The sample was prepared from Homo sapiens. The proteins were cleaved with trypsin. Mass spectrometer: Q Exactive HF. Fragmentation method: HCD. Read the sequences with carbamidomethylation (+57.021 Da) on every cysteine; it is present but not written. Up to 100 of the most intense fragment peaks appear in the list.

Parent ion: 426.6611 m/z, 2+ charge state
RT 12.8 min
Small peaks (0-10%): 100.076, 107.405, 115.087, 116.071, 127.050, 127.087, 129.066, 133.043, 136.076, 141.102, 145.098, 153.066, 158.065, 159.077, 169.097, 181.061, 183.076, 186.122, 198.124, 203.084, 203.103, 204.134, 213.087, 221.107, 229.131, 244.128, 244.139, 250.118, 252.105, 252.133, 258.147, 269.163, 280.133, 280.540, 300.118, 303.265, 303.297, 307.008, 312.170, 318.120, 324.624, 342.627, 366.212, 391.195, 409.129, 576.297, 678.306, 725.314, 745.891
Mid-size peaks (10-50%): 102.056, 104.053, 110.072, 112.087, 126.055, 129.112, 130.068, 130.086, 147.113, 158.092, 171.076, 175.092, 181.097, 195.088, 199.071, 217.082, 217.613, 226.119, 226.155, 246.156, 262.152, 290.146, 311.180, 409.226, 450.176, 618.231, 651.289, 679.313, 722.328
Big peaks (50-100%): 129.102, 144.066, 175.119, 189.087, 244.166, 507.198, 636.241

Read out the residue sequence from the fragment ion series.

With m/z 426.6611 and charge 2+, the precursor has a neutral mass of 851.308 Da.

y fragments, read from the C-terminus, starting with one water and one proton (19.018):
y1 175.119: +156.101 = R
y2 290.146: +115.027 = D
y3 450.176: +160.030 = C(+57.02)
y4 507.198: +57.022 = G
y5 636.241: +129.043 = E
From the last y ion to the intact peptide (MH+): 216.07 = maybe D + T, or E + S; order not shown

What the steps support is [gap 216.07]EGCDR; they leave the rest open.

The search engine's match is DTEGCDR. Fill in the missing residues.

216.07: DT, 216.075 by calculation
Whole peptide: calculated 851.308 Da, measured 851.308.

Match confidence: confident, 99%
Peak identities:
  102.056 imm(E)
  112.087 imm(R-NH3)
  129.112 imm(R)
  133.043 imm(C(cam))
  158.092 y1-NH3
  175.119 y1
  189.087 a2
  199.071 b2-H2O
  217.082 b2
  290.146 y2
  450.176 y3
  507.198 y4
  618.231 y5-H2O
  636.241 y5